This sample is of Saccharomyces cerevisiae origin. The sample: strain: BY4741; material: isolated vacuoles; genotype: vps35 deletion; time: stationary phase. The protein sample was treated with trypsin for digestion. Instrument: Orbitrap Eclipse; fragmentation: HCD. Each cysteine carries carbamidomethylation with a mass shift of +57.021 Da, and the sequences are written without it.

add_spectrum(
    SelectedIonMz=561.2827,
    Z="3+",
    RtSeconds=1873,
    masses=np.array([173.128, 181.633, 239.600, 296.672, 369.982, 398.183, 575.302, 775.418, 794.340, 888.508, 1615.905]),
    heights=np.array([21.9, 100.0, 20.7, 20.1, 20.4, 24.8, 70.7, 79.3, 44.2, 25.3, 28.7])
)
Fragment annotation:
  575.302 y5
  775.418 y7
  888.508 y8
  794.340 b8
Candidates, best first:
* APHNSGTELSLDELAK | 60%